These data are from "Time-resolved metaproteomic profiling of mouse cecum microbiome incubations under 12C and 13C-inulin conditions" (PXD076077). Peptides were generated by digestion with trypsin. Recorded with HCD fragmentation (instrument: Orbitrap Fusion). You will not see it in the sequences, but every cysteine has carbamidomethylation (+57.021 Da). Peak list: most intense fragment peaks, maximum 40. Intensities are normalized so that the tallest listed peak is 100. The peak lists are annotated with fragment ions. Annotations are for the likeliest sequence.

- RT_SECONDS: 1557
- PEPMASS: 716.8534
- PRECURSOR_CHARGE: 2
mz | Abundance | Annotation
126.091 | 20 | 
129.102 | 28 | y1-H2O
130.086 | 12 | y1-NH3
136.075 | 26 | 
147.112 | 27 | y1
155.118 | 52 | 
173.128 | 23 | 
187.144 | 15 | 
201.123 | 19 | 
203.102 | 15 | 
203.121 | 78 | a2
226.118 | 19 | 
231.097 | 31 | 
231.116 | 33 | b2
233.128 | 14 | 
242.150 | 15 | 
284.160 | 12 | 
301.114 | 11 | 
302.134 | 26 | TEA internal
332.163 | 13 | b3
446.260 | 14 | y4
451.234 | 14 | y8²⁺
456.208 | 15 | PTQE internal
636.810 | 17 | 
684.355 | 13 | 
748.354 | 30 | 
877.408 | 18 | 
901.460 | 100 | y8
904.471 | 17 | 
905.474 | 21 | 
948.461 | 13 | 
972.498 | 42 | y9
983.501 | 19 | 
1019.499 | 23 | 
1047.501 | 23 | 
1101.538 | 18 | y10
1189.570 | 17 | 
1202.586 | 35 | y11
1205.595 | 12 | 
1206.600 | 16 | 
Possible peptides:
1. VMTEAPTQELADK - high
Modified residues: none
Formula: C60H101N15O23S
Mass error: +0.5 ppm
Backbone bonds with an ion: 6 of 12
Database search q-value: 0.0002
Observed mass: 1431.692 Da
Order not fixed by the main ion series: V1-M2, P6-E9, L10-D12